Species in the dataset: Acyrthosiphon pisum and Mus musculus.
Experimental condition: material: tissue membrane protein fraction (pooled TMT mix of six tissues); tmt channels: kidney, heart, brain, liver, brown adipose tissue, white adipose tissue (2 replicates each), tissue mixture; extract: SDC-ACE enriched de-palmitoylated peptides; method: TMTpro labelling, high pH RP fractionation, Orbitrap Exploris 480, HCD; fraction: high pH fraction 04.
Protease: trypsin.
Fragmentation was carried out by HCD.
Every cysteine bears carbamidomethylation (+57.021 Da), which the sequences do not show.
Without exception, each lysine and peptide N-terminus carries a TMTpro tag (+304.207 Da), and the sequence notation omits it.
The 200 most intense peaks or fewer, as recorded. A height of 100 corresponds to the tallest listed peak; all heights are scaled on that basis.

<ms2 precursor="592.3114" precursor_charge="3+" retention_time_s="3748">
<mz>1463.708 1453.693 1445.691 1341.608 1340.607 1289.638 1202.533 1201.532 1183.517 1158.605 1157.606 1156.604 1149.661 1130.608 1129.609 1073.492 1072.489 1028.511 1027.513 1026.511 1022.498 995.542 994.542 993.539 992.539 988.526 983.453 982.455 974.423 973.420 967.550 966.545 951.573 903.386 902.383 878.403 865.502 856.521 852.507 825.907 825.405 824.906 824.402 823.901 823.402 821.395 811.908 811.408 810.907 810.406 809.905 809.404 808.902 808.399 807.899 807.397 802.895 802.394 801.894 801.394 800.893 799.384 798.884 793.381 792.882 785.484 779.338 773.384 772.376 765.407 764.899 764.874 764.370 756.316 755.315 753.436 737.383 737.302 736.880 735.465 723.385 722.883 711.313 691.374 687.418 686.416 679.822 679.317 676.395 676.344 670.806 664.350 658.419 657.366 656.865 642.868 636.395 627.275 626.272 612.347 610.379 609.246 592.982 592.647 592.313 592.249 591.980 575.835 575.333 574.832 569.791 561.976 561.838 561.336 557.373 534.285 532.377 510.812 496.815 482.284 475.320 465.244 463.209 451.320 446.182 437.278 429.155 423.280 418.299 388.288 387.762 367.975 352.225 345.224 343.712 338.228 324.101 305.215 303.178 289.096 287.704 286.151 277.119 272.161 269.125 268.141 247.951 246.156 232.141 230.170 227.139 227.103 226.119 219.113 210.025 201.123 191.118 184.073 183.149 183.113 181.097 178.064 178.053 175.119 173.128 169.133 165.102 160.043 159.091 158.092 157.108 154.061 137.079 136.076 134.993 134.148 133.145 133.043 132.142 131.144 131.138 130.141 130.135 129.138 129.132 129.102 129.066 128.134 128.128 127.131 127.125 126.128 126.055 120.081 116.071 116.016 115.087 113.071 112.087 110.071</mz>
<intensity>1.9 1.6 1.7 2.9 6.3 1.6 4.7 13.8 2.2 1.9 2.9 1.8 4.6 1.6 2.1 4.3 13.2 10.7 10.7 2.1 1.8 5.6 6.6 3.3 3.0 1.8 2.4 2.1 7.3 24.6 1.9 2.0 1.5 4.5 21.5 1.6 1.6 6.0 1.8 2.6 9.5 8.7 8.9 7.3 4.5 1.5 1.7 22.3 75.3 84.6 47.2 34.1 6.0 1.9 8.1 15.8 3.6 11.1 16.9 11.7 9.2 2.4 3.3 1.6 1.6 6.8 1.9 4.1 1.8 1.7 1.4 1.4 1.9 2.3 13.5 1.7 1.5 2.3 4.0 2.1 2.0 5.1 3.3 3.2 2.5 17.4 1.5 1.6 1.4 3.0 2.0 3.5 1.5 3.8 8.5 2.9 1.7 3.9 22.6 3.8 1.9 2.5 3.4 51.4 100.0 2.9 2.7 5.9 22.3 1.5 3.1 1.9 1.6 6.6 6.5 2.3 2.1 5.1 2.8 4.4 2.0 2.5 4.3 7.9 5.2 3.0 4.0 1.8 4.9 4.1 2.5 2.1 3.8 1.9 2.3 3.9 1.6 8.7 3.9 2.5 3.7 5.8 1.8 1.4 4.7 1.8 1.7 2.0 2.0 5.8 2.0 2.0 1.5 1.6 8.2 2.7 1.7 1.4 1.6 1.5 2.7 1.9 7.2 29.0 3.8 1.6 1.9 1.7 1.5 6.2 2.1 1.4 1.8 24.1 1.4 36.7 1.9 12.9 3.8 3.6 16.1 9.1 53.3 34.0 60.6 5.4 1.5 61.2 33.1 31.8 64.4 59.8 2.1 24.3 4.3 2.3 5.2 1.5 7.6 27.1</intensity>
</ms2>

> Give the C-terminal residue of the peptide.
R, that is, arginine.

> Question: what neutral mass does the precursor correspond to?
Multiplying (m/z − 1.00728) by 3 gives a neutral mass of 1773.912 Da.

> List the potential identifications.
LREVAFEYCQR (prob. 99%)

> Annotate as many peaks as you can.
112.087 is imm R-NH3, 120.081 is imm F, 126.128 is tag reporter, 127.125 is tag reporter, 127.131 is tag reporter, 128.128 is tag reporter, 128.134 is tag reporter, 129.132 is tag reporter, 129.138 is tag reporter, 130.135 is tag reporter, 130.141 is tag reporter, 131.138 is tag reporter, 131.144 is tag reporter, 132.142 is tag reporter, 133.043 is imm C(cam), 133.145 is tag reporter, 134.148 is tag reporter, 136.076 is imm Y, 137.079 is imm Y isotope, 157.108 is y1-H2O+, 158.092 is y1-NH3+, 175.119 is y1+, 191.118 is internal-AF-CO, 219.113 is internal-AF, 277.119 is internal-FE, 286.151 is y2-NH3+, 287.704 is b2++, 289.096 is internal-CQ, 303.178 is y2+, 305.215 is tag ion, 324.101 is internal-YC, 343.712 is b3-NH3++, 352.225 is b3++, 418.299 is b1+, 437.278 is b5++, 446.182 is y3-NH3+, 463.209 is y3+, 510.812 is b6++, 557.373 is b2-NH3+, 575.333 is b7++, 575.835 is b7++ isotope, 592.313 is p+++, 592.647 is p+++ isotope, 592.982 is p+++ 2nd isotope, 609.246 is y4-NH3+, 626.272 is y4+, 627.275 is y4+ isotope, 656.865 is b8++, 657.366 is b8++ isotope, 670.806 is y10-NH3++, 679.317 is y10++, 679.822 is y10++ isotope, 686.416 is b3-NH3+, 687.418 is b3-NH3+ isotope, 736.880 is b9++, 737.302 is y5-H2O+, 737.383 is b9++ isotope, 755.315 is y5+, 756.316 is y5+ isotope, 785.484 is b4-NH3+, 856.521 is b5-NH3+, 902.383 is y6+, 903.386 is y6+ isotope, 973.420 is y7+, 974.423 is y7+ isotope, 1072.489 is y8+, 1073.492 is y8+ isotope, 1149.661 is b7+, 1183.517 is y9-H2O+, 1201.532 is y9+, 1202.533 is y9+ isotope, 1340.607 is y10-NH3+, 1341.608 is y10-NH3+ isotope

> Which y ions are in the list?
y1, y2, y3, y4, y5, y6, y7, y8, y9 and y10.

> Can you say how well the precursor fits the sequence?
The calculated value is m/z 592.3125, and the resulting error is -1.9 ppm.